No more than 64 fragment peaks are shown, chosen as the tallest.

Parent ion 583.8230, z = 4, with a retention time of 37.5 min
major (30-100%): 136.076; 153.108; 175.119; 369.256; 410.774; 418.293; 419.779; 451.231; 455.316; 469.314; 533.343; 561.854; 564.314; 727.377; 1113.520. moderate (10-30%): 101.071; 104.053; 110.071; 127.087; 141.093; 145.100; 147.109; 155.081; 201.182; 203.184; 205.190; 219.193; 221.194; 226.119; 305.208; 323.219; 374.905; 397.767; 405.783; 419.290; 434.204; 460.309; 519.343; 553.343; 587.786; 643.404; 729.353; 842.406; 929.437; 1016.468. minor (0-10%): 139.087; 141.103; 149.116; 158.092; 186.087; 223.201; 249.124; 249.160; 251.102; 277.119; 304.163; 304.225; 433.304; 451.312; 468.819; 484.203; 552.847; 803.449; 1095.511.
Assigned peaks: y1 = 175.119, y2 = 304.163, y3 = 451.231, y3++ = 226.119, y4 = 564.314, y5 = 727.377, y6 = 842.406, y7 = 929.437, y8 = 1016.468, y9 = 1113.520, b1++ = 369.256, b2++ = 419.779, b3++ = 469.314, b4++ = 533.343, b5++ = 561.854, b10++ = 803.449, y1-NH3 = 158.092, y3-NH3 = 434.204, y9-H2O = 1095.511, b2-H2O++ = 410.774, b3-H2O++ = 460.309, b5-H2O++ = 552.847, b5-NH3++ = 553.343, internal GP-CO = 127.087, internal GP = 155.081, internal QG = 186.087, internal FE-CO = 249.124, internal FE = 277.119, internal PPSSD = 484.203, immonium Q = 101.071, immonium Y = 136.076
Sequence: (itraq8)-K(itraq8)TVQGPPSSDYIFER
How sure: 0.99
Modifications: an iTRAQ 8-plex tag on the N-terminus and an iTRAQ 8-plex tag on K1 | Chemical formula: C91[13C]14H166N26[15N]2O31 | Theoretical neutral mass: 2331.2684 Da | Precursor neutral mass: 2331.263 Da | Residues whose order the peaks leave open: none

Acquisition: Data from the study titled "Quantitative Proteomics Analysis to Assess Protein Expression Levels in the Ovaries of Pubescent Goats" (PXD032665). Taxonomy: Capra hircus. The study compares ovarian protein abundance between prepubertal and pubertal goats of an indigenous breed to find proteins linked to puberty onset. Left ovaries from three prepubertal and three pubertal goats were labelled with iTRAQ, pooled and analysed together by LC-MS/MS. The protease here was trypsin. MS/MS acquired on Q Exactive HF.